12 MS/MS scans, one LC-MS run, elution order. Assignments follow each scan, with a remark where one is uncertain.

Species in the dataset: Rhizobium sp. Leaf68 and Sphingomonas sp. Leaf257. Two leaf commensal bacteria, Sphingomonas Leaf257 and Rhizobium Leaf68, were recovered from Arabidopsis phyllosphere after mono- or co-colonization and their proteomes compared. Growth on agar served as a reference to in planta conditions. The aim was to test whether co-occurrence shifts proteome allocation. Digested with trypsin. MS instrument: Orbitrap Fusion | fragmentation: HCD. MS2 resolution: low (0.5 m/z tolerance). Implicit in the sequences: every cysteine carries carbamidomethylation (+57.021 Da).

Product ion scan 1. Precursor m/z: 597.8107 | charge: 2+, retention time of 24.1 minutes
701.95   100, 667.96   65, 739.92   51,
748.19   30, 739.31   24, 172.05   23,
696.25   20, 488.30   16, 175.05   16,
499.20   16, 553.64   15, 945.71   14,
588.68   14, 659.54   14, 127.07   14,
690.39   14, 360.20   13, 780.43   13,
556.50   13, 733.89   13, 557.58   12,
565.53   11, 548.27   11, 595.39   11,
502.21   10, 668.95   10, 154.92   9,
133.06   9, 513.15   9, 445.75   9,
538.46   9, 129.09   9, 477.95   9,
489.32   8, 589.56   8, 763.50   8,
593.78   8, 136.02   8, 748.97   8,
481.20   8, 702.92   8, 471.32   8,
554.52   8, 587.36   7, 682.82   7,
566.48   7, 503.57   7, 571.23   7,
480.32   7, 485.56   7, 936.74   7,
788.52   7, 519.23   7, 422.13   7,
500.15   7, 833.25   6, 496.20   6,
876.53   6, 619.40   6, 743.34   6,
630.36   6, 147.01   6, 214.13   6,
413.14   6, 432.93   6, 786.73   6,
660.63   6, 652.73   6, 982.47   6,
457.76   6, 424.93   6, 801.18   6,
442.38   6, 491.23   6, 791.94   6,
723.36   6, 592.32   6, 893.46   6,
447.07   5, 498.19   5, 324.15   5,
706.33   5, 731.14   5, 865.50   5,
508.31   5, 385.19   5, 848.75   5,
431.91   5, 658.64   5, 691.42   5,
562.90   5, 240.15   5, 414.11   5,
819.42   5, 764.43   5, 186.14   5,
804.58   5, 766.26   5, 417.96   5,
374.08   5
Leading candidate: unassigned

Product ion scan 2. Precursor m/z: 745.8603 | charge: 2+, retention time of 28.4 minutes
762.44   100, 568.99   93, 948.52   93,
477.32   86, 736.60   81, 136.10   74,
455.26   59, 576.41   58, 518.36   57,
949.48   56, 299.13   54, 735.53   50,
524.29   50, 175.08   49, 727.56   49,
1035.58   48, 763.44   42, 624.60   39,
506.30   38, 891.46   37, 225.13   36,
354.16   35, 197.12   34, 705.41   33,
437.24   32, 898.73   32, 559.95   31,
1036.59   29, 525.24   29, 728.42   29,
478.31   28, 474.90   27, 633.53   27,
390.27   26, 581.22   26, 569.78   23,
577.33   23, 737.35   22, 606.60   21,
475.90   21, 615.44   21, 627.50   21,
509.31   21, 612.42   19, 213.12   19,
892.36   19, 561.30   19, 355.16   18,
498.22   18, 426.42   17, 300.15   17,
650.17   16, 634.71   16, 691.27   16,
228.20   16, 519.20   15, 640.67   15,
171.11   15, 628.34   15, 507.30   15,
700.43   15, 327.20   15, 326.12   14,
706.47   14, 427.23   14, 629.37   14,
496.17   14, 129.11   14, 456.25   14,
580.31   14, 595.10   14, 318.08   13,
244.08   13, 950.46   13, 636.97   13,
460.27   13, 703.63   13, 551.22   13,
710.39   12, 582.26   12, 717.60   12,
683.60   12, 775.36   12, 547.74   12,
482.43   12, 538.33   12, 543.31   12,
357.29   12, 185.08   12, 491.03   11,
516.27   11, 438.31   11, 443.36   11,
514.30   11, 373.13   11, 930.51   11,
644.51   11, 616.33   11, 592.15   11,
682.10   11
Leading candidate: none found

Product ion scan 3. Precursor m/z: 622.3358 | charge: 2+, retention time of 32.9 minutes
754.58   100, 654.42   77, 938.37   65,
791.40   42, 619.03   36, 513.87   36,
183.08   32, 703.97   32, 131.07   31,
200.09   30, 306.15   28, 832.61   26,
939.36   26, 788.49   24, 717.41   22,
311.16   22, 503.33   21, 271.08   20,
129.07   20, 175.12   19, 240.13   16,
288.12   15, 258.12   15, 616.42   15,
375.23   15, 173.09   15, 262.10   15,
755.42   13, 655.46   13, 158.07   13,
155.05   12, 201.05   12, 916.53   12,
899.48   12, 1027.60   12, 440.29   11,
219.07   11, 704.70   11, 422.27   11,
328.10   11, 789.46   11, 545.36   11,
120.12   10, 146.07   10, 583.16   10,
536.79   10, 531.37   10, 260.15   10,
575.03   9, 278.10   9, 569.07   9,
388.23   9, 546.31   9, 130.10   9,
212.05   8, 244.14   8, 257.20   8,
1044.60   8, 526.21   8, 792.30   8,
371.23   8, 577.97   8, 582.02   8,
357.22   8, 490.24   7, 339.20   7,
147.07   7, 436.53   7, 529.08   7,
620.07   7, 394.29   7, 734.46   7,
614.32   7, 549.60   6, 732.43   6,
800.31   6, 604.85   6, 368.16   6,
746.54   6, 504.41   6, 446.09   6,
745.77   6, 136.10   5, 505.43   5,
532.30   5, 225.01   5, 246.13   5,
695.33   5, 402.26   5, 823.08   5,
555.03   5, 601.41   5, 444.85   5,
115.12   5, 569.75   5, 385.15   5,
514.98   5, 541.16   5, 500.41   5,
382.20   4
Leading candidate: none found

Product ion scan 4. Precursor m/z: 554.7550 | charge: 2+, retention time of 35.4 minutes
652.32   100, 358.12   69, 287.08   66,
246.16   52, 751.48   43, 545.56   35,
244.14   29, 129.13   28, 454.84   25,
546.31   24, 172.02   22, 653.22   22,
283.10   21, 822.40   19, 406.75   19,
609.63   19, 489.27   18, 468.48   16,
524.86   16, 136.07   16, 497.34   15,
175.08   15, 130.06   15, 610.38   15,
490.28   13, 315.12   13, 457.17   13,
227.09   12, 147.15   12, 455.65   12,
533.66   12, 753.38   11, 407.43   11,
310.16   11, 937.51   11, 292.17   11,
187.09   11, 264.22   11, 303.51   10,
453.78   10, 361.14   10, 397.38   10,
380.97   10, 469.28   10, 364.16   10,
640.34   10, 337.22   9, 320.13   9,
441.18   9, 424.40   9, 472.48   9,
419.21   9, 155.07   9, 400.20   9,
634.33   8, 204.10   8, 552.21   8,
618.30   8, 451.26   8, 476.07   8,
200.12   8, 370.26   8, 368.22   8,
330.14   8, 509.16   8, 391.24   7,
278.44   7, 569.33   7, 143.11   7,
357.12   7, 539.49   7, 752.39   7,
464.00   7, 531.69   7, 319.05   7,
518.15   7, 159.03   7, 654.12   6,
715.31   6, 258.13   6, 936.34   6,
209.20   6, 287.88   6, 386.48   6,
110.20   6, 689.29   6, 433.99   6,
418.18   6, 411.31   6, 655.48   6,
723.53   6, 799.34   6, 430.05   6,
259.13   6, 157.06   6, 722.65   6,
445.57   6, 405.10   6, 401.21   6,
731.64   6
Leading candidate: ENNVNDTFR
Confidence: 0.55
Interpreted peaks: 175.08: y1+, 652.32: y5+, 751.48: y6+, 244.14: b2+, 358.12: b3+, 457.17: b4+, 157.06: y1-H2O+, 634.33: y5-H2O+, 227.09: b2-NH3+, 330.14: a3+, 545.56: p-H2O++, 653.22: y5+ isotope, 752.39: y6+ isotope

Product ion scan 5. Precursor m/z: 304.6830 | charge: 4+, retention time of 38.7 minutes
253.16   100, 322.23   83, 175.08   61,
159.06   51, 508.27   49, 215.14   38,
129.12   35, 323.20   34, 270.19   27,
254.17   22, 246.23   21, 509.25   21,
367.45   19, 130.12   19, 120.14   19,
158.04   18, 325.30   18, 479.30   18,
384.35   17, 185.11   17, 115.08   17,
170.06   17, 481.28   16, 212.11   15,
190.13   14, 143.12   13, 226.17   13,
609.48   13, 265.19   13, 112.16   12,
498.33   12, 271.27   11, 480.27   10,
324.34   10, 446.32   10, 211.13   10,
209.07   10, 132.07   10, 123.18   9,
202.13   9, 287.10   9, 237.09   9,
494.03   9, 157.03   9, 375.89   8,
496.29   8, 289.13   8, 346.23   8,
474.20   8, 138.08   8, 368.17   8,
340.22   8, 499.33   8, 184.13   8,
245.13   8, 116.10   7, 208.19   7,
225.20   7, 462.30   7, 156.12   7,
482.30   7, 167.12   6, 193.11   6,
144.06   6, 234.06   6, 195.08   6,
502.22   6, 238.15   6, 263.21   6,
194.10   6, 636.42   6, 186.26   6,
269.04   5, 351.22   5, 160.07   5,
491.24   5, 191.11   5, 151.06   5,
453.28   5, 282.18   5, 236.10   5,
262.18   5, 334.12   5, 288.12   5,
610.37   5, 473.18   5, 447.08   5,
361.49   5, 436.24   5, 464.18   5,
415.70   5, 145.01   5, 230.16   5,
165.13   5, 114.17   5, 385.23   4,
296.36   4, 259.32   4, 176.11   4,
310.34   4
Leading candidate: VIRPNKWFR
Confidence: 0.85
Calculated mass: 1214.7036 Da
Backbone bonds with an ion: 5 of 8
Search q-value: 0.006
Protein: Cobaltochelatase subunit CobS (cobS, A0ABU5LV58)
Interpreted peaks: 175.08: y1+, 322.23: y2+, 508.27: y3+, 636.42: y4+, 375.89: y5++, 185.11: a2+ or b3++, 120.14: imm. F, 159.06: imm. W, 509.25: y3+ isotope

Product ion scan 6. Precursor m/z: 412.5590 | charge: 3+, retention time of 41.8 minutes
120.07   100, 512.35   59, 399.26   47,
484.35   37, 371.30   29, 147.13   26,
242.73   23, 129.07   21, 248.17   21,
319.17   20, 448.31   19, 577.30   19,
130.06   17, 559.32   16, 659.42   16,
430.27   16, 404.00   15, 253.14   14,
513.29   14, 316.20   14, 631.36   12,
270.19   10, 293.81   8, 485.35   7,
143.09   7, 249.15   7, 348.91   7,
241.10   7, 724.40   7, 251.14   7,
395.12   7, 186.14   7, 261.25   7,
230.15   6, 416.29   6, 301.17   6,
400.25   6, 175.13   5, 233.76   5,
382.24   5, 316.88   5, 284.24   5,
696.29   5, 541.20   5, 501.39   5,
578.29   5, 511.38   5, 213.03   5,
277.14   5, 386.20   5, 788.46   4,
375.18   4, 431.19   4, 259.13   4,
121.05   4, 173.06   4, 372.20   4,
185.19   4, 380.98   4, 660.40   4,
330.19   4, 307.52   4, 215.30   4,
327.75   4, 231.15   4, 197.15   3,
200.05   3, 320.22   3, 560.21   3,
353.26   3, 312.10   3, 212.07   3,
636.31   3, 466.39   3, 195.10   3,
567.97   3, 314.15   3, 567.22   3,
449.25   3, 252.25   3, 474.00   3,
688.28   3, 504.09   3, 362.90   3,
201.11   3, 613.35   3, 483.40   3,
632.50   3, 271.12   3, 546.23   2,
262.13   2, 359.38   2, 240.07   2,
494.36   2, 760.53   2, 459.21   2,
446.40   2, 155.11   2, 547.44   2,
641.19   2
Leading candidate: LREIFEEATK
Confidence: 0.98
Calculated mass: 1234.6558 Da
Backbone bonds with an ion: 8 of 9
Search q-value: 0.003
Interpreted peaks: 147.13: y1+, 248.17: y2+, 319.17: y3+, 448.31: y4+, 577.30: y5+, 724.40: y6+, 270.19: b2+, 399.26: b3+, 512.35: b4+, 659.42: b5+, 788.46: b6+, 129.07: y1-H2O+, 430.27: y4-H2O+, 559.32: y5-H2O+, 253.14: b2-NH3+, 371.30: a3+, 120.07: imm. F, 400.25: b3+ isotope, 449.25: y4+ isotope, 513.29: b4+ isotope, 560.21: y5-H2O+ isotope, 578.29: y5+ isotope, 660.40: b5+ isotope

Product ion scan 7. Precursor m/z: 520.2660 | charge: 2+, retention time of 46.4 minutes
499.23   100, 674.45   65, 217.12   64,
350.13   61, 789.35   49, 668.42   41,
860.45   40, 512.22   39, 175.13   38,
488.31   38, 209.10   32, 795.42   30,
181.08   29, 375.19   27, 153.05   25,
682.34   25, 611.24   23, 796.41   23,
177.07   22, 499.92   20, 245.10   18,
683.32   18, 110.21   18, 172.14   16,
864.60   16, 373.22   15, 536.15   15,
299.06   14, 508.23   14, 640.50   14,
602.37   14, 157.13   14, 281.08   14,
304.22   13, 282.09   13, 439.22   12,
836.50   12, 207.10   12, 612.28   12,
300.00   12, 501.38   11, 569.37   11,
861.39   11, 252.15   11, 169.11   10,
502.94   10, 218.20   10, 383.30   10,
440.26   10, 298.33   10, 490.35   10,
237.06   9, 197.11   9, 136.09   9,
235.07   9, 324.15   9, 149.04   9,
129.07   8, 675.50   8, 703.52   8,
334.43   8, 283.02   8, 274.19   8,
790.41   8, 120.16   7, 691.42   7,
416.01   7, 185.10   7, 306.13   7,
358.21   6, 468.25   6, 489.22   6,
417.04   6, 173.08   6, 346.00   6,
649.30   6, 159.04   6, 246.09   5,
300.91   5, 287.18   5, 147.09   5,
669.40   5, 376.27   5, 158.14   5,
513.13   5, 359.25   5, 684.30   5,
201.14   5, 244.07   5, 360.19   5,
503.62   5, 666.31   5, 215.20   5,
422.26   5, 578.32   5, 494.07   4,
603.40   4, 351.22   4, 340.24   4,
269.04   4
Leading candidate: MILAGDYTR
Confidence: 0.70
Interpreted peaks: 175.13: y1+, 439.22: y3+, 611.24: y5+, 306.13: y5++, 682.34: y6+, 795.42: y7+, 245.10: b2+, 358.21: b3+, 157.13: y1-H2O+, 422.26: y3-NH3+, 340.24: b3-H2O+, 468.25: b5-H2O+, 217.12: a2+, 512.22: p-NH3++, 136.09: imm. Y, 612.28: y5+ isotope

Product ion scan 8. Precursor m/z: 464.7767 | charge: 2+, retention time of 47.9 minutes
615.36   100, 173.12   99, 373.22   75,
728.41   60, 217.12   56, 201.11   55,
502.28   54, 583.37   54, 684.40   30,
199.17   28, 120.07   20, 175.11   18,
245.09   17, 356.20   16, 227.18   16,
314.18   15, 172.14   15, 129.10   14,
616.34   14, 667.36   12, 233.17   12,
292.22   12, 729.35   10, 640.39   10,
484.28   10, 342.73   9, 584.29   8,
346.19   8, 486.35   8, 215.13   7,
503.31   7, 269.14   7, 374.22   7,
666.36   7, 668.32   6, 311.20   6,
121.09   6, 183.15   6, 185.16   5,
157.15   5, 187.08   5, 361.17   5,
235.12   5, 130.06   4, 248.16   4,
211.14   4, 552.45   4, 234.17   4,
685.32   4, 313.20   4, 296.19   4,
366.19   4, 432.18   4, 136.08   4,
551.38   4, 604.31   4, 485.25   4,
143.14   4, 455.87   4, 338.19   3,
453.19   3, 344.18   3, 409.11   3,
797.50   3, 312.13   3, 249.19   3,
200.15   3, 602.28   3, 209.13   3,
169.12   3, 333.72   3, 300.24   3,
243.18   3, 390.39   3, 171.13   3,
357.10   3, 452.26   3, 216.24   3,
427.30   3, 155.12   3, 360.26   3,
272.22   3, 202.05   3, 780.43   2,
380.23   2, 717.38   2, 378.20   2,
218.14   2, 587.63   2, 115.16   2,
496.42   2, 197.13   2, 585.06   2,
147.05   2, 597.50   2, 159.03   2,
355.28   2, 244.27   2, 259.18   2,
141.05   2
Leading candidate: SLILEPTR
Confidence: 0.90
Calculated mass: 927.5389 Da
Backbone bonds with an ion: 5 of 7
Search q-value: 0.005
Interpreted peaks: 175.11: y1+, 373.22: y3+, 502.28: y4+, 615.36: y5+, 728.41: y6+, 201.11: b2+, 314.18: b3+, 427.30: b4+, 259.18: y2-NH3+, 356.20: y3-NH3+, 484.28: y4-H2O+, 183.15: b2-H2O+, 296.19: b3-H2O+, 173.12: a2+, 357.10: y3-NH3+ isotope, 374.22: y3+ isotope, 503.31: y4+ isotope, 616.34: y5+ isotope, 729.35: y6+ isotope

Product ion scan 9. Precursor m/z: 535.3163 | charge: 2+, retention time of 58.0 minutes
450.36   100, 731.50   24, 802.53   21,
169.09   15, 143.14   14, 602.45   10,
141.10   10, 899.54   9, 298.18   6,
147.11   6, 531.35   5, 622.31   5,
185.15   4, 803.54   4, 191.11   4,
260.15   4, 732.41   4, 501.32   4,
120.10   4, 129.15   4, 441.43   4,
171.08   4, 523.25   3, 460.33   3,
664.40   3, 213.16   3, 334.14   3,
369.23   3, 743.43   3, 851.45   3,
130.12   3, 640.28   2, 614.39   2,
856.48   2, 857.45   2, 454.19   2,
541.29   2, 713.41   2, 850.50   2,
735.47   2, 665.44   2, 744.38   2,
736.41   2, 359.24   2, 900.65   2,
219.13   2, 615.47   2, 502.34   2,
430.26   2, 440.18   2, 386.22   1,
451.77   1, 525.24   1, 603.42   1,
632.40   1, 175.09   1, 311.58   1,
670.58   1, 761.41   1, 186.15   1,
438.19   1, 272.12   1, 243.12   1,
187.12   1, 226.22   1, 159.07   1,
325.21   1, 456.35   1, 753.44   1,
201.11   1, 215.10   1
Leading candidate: GLPAEAATVLK
Confidence: 0.99
Calculated mass: 1068.6179 Da
Backbone bonds with an ion: 8 of 10
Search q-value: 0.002
Protein: Tetratricopeptide repeat family protein (N4G62_09390, A0ABU5LQM0)
Interpreted peaks: 147.11: y1+, 260.15: y2+, 460.33: y4+, 531.35: y5+, 602.45: y6+, 731.50: y7+, 802.53: y8+, 899.54: y9+, 450.36: y9++, 171.08: b2+, 129.15: y1-H2O+, 713.41: y7-H2O+, 143.14: a2+, 603.42: y6+ isotope, 732.41: y7+ isotope, 803.54: y8+ isotope, 900.65: y9+ isotope

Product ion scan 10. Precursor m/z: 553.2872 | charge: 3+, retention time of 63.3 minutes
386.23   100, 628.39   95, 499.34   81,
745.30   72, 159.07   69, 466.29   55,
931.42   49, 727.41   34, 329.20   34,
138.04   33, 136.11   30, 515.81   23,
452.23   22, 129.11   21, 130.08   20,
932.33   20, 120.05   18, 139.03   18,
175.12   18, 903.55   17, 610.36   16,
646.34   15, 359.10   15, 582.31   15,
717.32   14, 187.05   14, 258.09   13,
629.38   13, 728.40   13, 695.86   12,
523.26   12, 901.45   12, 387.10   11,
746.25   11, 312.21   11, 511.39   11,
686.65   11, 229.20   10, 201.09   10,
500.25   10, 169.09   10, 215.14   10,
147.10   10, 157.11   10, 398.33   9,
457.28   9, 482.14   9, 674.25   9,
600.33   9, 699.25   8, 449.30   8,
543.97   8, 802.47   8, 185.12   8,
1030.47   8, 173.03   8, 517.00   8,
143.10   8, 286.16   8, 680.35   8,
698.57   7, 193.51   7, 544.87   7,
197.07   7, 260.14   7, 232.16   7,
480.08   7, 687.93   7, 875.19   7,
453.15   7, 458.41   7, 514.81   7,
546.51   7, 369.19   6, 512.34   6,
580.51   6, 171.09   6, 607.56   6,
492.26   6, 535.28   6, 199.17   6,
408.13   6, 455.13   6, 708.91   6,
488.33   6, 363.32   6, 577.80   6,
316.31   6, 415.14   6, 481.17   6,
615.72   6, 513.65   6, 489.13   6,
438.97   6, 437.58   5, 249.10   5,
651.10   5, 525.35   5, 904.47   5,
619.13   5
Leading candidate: AGRPEAYWVELGPGR
Confidence: 0.99
Calculated mass: 1656.8372 Da
Backbone bonds with an ion: 11 of 14
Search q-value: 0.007
Protein: SAM-dependent methyltransferase (N4G62_16580, A0ABU5LV87)
Interpreted peaks: 175.12: y1+, 232.16: y2+, 329.20: y3+, 386.23: y4+, 499.34: y5+, 628.39: y6+, 727.41: y7+, 129.11: b2+, 143.10: b3++, 582.31: b6+, 745.30: b7+, 931.42: b8+, 466.29: b8++, 1030.47: b9+, 515.81: b9++, 580.51: b10++, 157.11: y1-H2O+, 215.14: y2-NH3+, 312.21: y3-NH3+, 369.19: y4-NH3+, 610.36: y6-H2O+, 457.28: y8++ or b8-H2O++, 136.11: imm. Y, 159.07: imm. W, 387.10: y4+ isotope, 500.25: y5+ isotope, 629.38: y6+ isotope, 728.40: y7+ isotope, 746.25: b7+ isotope, 932.33: b8+ isotope

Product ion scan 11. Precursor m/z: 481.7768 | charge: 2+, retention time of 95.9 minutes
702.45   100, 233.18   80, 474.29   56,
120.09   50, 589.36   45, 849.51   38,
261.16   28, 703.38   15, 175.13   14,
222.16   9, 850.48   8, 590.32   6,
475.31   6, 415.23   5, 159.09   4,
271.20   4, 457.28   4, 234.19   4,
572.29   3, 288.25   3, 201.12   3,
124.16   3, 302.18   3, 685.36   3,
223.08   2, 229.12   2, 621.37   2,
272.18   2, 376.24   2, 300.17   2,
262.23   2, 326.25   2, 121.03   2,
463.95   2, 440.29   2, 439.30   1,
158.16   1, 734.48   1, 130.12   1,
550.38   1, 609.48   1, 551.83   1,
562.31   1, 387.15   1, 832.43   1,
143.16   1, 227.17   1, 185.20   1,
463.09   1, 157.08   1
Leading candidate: IFIDWLR
Confidence: 0.85
Other contenders: LFLDWLR 0.15
I/L variants: identical fragment masses.
Calculated mass: 961.5385 Da
Backbone bonds with an ion: 6 of 6
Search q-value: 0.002
Interpreted peaks under the best match: 175.13: y1+, 288.25: y2+, 474.29: y3+, 589.36: y4+, 702.45: y5+, 849.51: y6+, 261.16: b2+, 271.20: y2-NH3+, 457.28: y3-NH3+, 572.29: y4-NH3+, 685.36: y5-NH3+, 233.18: a2+, 120.09: imm. F, 159.09: imm. W, 475.31: y3+ isotope, 590.32: y4+ isotope, 703.38: y5+ isotope, 850.48: y6+ isotope

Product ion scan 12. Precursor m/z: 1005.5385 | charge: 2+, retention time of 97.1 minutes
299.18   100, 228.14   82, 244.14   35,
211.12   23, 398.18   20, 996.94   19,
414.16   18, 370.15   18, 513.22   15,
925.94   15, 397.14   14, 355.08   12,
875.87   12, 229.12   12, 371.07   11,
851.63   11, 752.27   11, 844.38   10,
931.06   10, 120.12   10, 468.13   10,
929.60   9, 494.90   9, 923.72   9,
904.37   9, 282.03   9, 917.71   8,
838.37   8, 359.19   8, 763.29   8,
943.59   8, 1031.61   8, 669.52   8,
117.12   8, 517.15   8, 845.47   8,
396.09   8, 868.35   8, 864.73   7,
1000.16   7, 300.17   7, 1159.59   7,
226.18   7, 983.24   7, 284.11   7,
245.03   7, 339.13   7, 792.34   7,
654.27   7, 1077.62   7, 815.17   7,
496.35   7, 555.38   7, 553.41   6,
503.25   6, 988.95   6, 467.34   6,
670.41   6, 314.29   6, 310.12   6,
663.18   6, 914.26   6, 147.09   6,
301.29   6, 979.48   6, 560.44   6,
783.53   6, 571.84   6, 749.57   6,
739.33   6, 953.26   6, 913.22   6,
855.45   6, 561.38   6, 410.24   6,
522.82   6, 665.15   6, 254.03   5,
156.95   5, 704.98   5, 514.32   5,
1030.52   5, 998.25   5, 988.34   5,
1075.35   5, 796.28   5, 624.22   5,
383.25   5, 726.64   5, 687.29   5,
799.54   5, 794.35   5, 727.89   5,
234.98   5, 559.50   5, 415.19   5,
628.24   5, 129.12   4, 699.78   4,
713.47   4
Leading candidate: VQAVDPAAVESVSATLLDPK
Confidence: 0.99
Calculated mass: 2009.0681 Da
Backbone bonds with an ion: 12 of 19
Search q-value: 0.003
Protein: Insulinase family protein (N4G62_17790, A0ABU5LVC7)
Interpreted peaks: 147.09: y1+, 244.14: y2+, 359.19: y3+, 844.38: y8+, 943.59: y9+, 1030.52: y10+, 1159.59: y11+, 228.14: b2+, 299.18: b3+, 398.18: b4+, 513.22: b5+, 752.27: b8+, 851.63: b9+, 129.12: y1-H2O+, 226.18: y2-H2O+, 211.12: b2-NH3+, 282.03: b3-NH3+, 370.15: a4+, 514.32: b5+ isotope